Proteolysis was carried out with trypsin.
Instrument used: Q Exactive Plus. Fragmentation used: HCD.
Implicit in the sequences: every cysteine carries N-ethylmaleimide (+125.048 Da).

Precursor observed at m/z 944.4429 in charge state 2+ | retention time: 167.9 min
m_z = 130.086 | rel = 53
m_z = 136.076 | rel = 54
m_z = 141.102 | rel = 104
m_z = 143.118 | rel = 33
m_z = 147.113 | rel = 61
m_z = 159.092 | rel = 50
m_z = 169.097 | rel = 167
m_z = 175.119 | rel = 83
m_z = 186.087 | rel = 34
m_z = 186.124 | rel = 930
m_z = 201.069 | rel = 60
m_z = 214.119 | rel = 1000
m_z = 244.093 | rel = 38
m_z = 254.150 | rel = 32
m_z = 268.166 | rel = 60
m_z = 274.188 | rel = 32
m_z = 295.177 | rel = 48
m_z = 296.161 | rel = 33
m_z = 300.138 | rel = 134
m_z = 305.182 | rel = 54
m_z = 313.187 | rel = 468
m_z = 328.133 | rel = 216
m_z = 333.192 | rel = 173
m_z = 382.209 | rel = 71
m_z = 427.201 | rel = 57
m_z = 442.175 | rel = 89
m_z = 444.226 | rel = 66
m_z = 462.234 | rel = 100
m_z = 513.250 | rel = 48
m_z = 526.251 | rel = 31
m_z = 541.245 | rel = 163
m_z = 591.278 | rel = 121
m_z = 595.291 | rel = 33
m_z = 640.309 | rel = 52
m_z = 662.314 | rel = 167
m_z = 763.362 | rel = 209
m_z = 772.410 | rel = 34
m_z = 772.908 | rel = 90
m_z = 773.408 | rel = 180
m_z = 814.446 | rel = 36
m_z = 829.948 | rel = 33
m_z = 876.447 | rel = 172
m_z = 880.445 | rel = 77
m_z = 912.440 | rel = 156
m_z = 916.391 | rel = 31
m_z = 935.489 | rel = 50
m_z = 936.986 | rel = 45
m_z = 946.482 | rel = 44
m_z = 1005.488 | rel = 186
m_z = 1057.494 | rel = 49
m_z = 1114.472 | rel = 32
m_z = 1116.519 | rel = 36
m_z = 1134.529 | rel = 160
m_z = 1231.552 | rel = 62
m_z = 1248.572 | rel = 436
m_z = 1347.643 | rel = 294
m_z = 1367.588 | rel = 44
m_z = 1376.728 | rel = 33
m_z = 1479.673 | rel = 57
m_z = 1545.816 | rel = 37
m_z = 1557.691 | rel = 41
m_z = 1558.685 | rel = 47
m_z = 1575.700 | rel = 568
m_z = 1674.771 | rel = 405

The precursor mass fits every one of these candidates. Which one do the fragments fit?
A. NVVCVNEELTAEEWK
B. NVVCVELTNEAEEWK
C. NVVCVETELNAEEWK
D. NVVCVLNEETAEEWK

A
Compare the matched b and y ions: 17 for A, 13 for B, 13 for C and 14 for D.

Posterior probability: 0.99
Peak assignments: 147.113 (y1) | 333.192 (y2) | 462.234 (y3) | 591.278 (y4) | 662.314 (y5) | 763.362 (y6) | 876.447 (y7) | 1005.488 (y8) | 1134.529 (y9) | 1248.572 (y10) | 1347.643 (y11) | 1575.700 (y12) | 1674.771 (y13) | 214.119 (b2) | 313.187 (b3) | 541.245 (b4) | 640.309 (b5) | 130.086 (y1-NH3) | 444.226 (y3-H2O) | 1116.519 (y9-H2O) | 1231.552 (y10-NH3) | 1557.691 (y12-H2O) | 1558.685 (y12-NH3) | 295.177 (b3-H2O) | 296.161 (b3-NH3) | 186.124 (a2) | 513.250 (a4) | 244.093 (int NE) | 300.138 (int VC-CO) | 328.133 (int VC) | 427.201 (int VVC) | 442.175 (int CVN) | 159.092 (immonium W)